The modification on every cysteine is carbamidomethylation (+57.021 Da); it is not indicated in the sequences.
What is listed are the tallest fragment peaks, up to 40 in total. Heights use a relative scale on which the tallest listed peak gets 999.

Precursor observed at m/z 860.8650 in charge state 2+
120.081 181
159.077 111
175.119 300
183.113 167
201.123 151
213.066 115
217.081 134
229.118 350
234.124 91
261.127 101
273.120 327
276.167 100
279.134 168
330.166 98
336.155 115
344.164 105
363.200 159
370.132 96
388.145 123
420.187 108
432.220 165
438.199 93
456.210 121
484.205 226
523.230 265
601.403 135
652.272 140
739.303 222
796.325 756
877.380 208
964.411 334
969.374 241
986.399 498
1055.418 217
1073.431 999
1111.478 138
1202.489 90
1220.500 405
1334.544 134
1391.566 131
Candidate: LDTGNFSW(+3.99)GSECSTR, fairly high, 90%
Precursor mass error: -0.2 ppm
Intensity explained: 79%
Order not fixed by the main ion series: L1-D2
Marked peaks:
y1 175.119
y2 276.167
y3 363.200
y4 523.230
y5 652.272
y6 739.303
y7 796.325
y8 986.399
y9 1073.431
y10 1220.500
y11 1334.544
y12 1391.566
b2 229.118
b3 330.166
y8-NH3 969.374
y9-H2O 1055.418
y10-H2O 1202.489
b5-NH3 484.205
b9-H2O 964.411
a2 201.123
int(TG) 159.077
int(DT) 217.081
int(TGN) 273.120
int(DTGN) 388.145
int(TGNF) 420.187
imm(F) 120.081

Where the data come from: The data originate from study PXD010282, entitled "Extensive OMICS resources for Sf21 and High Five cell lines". Species listed for the study: Spodoptera frugiperda and Trichoplusia ni. Conditions of this sample: strain: Sf21; material: cells; extract: tryptic peptides, high pH reversed-phase prefractionated; method: MaxQuant Andromeda peak list, HCD FTMS. The enzyme used for digestion was trypsin. Peaks come from MaxQuant's processed lists, in which most multiply charged fragments are given as 1+.